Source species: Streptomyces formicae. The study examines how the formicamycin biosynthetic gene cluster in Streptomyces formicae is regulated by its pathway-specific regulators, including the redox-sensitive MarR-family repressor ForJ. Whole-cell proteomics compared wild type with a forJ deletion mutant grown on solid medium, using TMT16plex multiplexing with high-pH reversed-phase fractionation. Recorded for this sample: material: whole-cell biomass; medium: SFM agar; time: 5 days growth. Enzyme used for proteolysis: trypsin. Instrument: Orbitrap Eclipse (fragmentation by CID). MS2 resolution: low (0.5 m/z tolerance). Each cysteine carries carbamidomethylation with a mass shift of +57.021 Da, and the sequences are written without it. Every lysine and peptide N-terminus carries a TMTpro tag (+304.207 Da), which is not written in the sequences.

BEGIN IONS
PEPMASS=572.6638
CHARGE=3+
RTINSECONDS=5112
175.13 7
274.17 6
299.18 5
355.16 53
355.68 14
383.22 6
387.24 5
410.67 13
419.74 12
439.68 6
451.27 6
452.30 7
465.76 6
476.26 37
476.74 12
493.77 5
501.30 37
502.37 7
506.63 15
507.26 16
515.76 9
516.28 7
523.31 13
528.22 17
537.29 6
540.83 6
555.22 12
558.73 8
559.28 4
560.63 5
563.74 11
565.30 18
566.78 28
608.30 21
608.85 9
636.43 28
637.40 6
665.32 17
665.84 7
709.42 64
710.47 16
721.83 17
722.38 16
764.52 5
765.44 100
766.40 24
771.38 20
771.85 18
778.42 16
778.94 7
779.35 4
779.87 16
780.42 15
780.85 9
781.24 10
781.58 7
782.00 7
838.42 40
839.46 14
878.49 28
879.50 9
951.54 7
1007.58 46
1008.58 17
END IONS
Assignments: {"y1": 175.13, "y2": 274.17, "y6++": 355.16, "y3": 387.24, "y7-H2O++": 410.67, "y7++": 419.74, "b1": 452.30, "y8++": 476.26, "y4": 501.30, "y4 isotope": 502.37, "a2": 537.29, "y9++": 540.83, "b2": 565.30, "precursor-H2O+++": 566.78, "b8++ or a3": 608.30, "b3": 636.43, "b3 isotope": 637.40, "b9++": 665.32, "y6": 709.42, "y6 isotope": 710.47, "b10++": 721.83, "b4": 765.44, "b4 isotope": 766.40, "b11++": 771.38, "y7": 838.42, "y7 isotope": 839.46, "b5": 878.49, "b5 isotope": 879.50, "y8": 951.54, "b6": 1007.58, "b6 isotope": 1008.58}
ID: FLAEIEHANIVR
P(correct): 99%
Modified residues: only the fixed ones; Calculated mass: 1714.9691 Da; Explained intensity: 69%; Bond coverage: 10 of 11; Protein match: Serine/threonine-protein kinase PknG (KY5_2808, A0A291Q8I0); Species: Streptomyces formicae; Neutral mass: 1714.970 Da